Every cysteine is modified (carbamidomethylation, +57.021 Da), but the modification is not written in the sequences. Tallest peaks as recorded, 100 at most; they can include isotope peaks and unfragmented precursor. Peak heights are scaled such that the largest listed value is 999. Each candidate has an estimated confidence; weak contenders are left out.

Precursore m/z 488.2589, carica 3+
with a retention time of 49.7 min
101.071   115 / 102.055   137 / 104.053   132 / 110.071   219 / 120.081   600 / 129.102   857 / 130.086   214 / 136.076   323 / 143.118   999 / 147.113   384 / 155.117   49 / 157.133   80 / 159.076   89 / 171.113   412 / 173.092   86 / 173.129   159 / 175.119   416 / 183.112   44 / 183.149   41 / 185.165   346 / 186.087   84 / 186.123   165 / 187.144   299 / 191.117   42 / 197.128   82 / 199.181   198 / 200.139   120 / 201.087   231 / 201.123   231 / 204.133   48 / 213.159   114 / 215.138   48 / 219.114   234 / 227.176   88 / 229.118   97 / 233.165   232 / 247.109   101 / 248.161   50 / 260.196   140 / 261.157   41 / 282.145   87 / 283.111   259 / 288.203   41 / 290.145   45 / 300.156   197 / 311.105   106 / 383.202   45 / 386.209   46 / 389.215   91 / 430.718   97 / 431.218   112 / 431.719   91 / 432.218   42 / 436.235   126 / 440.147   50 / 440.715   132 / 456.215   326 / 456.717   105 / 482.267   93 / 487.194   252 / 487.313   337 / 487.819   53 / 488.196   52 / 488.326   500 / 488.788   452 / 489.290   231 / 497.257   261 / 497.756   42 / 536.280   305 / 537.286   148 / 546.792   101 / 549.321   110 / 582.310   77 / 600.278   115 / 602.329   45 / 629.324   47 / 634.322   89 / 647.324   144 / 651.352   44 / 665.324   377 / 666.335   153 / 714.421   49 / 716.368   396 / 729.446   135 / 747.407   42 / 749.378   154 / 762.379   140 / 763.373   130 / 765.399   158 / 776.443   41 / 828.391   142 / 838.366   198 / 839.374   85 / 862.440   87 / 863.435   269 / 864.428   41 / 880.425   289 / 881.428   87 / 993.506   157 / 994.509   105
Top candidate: AVEAVIDNGSFGKR (0.99)
Mods: none
Chemical formula: C63H103N19O21
Theoretical neutral mass: 1461.7576 Da
Mass error: -1.9 ppm
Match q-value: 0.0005
Observed mass: 1461.755 Da
Stretches of unproven order: A1-V2, G9-K13
Identified fragments:
- 102.055: imm E
- 120.081: imm F
- 143.118: a(2)
- 171.113: b(2)
- 175.119: y(1)
- 282.145: b(3)-H2O
- 300.156: b(3)
- 383.202: y(7)++
- 440.715: y(8)++
- 489.290: y(4)-H2O
- 497.257: y(9)++
- 497.756: y(9)++ 13C
- 546.792: y(10)++
- 582.310: y(11)++
- 651.352: y(6)
- 765.399: y(7)
- 880.425: y(8)
- 881.428: y(8) 13C
- 993.506: y(9)
- 994.509: y(9) 13C

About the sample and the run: Peptides were produced with trypsin as the protease.